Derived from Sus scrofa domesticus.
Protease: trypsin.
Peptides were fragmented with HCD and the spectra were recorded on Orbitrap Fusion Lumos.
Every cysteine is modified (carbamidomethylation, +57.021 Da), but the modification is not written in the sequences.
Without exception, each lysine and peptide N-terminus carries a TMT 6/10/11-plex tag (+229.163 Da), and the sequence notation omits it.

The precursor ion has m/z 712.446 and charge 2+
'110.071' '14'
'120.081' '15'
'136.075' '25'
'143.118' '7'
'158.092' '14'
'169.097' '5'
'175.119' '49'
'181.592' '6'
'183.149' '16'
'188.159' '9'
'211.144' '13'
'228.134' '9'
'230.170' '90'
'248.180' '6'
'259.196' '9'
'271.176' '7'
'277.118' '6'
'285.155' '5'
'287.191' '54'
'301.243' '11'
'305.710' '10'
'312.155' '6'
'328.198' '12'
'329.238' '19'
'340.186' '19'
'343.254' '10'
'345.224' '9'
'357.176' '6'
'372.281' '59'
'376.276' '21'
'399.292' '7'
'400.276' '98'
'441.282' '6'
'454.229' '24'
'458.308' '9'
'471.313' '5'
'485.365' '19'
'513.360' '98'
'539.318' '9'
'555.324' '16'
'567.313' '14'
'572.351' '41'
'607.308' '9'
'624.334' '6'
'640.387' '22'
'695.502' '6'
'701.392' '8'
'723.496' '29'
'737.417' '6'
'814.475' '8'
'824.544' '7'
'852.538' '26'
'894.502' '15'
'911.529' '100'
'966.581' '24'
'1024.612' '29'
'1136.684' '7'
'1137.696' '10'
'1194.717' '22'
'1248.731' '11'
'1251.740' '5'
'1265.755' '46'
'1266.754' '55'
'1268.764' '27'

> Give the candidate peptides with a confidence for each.
#1 GIIPLENLGIR [0.99]

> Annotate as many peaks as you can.
m/z 175.119: y1
m/z 345.224: y3
m/z 458.308: y4
m/z 572.351: y5
m/z 701.392: y6
m/z 814.475: y7
m/z 911.529: y8
m/z 1024.612: y9
m/z 1137.696: y10
m/z 287.191: b1
m/z 400.276: b2
m/z 513.360: b3
m/z 723.496: b5
m/z 852.538: b6
m/z 966.581: b7
m/z 1136.684: b9
m/z 158.092: y1-17
m/z 271.176: y2-17
m/z 328.198: y3-17
m/z 441.282: y4-17
m/z 555.324: y5-17
m/z 894.502: y8-17
m/z 259.196: a1
m/z 372.281: a2
m/z 485.365: a3
m/z 695.502: a5
m/z 824.544: a6
m/z 183.149: internal-IP-28
m/z 211.144: internal-IP
m/z 228.134: internal-NL
m/z 285.155: internal-NLG
m/z 340.186: internal-PLE
m/z 357.176: internal-LEN
m/z 454.229: internal-PLEN
m/z 567.313: internal-PLENL
m/z 624.334: internal-PLENLG
m/z 230.170: tag ion

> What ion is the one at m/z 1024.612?
The identity of the m/z 1024.612 peak is y9: the last 9 residues (IPLENLGIR), charge 1+.

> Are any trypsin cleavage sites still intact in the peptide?
None were missed.

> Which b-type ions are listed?
b1, b2, b3, b5, b6, b7 and b9.

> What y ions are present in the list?
y1, y3, y4, y5, y6, y7, y8, y9 and y10.